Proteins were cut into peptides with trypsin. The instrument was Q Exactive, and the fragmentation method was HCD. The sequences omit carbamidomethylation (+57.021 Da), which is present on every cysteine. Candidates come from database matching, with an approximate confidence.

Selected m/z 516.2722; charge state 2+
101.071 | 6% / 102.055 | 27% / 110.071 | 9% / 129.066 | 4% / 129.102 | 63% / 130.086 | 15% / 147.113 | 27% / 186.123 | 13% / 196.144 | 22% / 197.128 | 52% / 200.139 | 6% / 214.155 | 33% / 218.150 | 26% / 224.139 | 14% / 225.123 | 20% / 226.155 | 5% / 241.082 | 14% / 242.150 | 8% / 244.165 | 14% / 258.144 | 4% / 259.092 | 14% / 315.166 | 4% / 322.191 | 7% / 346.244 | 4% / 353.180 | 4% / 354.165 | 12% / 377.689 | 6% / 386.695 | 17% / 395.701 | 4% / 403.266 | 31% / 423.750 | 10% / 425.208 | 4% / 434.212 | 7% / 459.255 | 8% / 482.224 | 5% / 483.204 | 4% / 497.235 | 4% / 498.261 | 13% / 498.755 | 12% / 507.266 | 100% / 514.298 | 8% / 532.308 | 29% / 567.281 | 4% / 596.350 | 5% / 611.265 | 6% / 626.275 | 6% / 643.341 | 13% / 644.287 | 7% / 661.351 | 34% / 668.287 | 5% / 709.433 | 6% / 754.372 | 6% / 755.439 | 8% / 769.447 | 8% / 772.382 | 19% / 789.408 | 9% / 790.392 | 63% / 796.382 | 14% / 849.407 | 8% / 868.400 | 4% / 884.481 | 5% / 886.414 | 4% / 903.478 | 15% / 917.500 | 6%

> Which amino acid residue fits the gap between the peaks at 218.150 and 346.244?
The spacing comes out at 128.094. That corresponds to lysine (K), residue mass 128.095.

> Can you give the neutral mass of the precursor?
M = (m/z − 1.00728) × 2 = 1030.530 Da.

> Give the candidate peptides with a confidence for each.
QLEEEGKAK
Confidence: 99%

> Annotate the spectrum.
a1	101.07
immonium E	102.06
y1-H2O	129.10
y1-NH3	130.09
y1	147.11
GK internal	186.12
y2-H2O	200.14
a2	214.16
y2	218.15
b2-H2O	224.14
b2-NH3	225.12
EE-H2O internal	241.08
b2	242.15
y5-NH3(2+)	258.14
EE internal	259.09
EGK internal	315.17
y3	346.24
b3-H2O	353.18
b3-NH3	354.17
y7-H2O(2+)	386.70
y7(2+)	395.70
y4	403.27
b8-H2O(2+)	434.21
b4-H2O	482.22
b4-NH3	483.20
precursor-H2O(2+)	507.27
y5-H2O	514.30
y5	532.31
b5-H2O	611.27
y6-H2O	643.34
y6	661.35
b6-H2O	668.29
y7-H2O	772.38
y7	790.39
b7-H2O	796.38
b8-NH3	868.40
y8	903.48

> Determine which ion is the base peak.
What appears at m/z 507.266 is precursor-H2O(2+), namely the whole peptide after loss of water.